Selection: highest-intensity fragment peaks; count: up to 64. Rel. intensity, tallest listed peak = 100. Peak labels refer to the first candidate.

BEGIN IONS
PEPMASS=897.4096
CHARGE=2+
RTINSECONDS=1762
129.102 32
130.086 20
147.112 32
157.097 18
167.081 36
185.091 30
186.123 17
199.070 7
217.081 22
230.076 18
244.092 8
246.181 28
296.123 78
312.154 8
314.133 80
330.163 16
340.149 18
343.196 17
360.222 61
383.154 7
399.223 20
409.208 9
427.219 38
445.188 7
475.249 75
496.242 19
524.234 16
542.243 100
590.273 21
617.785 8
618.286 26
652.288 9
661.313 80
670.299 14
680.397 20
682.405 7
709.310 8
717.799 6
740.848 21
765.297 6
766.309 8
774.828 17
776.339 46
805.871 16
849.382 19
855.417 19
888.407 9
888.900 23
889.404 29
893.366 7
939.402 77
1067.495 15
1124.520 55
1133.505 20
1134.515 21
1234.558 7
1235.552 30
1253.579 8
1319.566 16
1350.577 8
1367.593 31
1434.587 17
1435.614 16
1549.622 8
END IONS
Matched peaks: {"147.112": "y(1)", "246.181": "y(2)", "360.222": "y(3)", "475.249": "y(4)", "590.273": "y(5)", "661.313": "y(6)", "776.339": "y(7)", "939.402": "y(8)", "1067.495": "y(9)", "1124.520": "y(10)", "1367.593": "y(12)", "740.848": "y(13)++", "185.091": "b(2)", "314.133": "b(3)", "427.219": "b(4)", "542.243": "b(5)", "670.299": "b(6)", "855.417": "b(8)", "1133.505": "b(10)", "1319.566": "b(12)", "1434.587": "b(13)", "717.799": "b(13)++", "774.828": "b(14)++", "129.102": "y(1)-H2O", "130.086": "y(1)-NH3", "343.196": "y(3)-NH3", "1234.558": "y(11)-H2O", "1235.552": "y(11)-NH3", "617.785": "y(11)-H2O++", "1350.577": "y(12)-NH3", "167.081": "b(2)-H2O", "296.123": "b(3)-H2O", "409.208": "b(4)-H2O", "524.234": "b(5)-H2O", "652.288": "b(6)-H2O", "709.310": "b(7)-H2O", "766.309": "b(14)-NH3++", "157.097": "a(2)", "399.223": "a(4)", "888.407": "precursor-H2O++", "888.900": "precursor-NH3++", "186.123": "int. GK", "199.070": "int. SE-H2O", "217.081": "int. SE", "230.076": "int. DN", "244.092": "int. DQ", "312.154": "int. SEL-H2O", "330.163": "int. SEL", "445.188": "int. SELD", "889.404": "precursor-NH3++ isotope", "1134.515": "b(10) isotope"}
Proposed peptide: PSELDQGKYDADDNVK, 99%
Modifications: none | Precursor mass error: -3.8 ppm | Matched intensity: 89% | Precursor neutral mass: 1792.805 Da | Order taken from the database: P1-S2

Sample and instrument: The sample material stems from Homo sapiens. Digestion: trypsin. The technique used to fragment the peptides was HCD.